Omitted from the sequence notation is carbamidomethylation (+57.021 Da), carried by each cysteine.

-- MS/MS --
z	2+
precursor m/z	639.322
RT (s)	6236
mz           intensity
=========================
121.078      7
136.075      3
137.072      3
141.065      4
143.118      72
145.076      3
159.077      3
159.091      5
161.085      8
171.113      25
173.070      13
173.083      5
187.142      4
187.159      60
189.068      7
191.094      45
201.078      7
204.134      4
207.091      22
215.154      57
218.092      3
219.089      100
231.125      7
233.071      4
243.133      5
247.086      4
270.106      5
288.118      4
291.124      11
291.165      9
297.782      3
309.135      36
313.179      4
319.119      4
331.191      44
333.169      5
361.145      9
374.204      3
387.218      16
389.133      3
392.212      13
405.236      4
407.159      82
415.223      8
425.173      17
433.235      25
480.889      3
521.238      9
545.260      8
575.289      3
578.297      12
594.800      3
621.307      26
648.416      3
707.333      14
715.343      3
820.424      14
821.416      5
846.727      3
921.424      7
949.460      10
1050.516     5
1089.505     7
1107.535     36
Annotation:
mz,ion
143.118,a2
159.091,immonium W
171.113,b2
204.134,y2
270.106,GTE-H2O internal
288.118,GTE internal
291.165,y3
374.204,y4-H2O
392.212,y4
545.260,y10-H2O++
578.297,y5
594.800,y11-H2O++
707.333,y6
820.424,y7
949.460,y8
1050.516,y9
1089.505,y10-H2O
1107.535,y10
Interpretation: AVGTEIEWTSGK
Confidence: 0.99
Lower-ranked matches: -
Calculated monoisotopic mass: 1276.6299 Da | Cleavages seen: 9 of 11 | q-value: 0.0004 | Organism: Physcomitrium patens | Observed mass: 1276.629 Da

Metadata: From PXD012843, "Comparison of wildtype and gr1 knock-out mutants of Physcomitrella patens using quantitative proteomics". The sample comes from Physcomitrium patens. Conditions of this sample: material: protonema; treatment: low light; mixed genotypes: wild type background (plastid roGFP2 sensor line) and gr1 knockout. Peptides were produced with trypsin as the protease. Instrument: Q Exactive, HCD.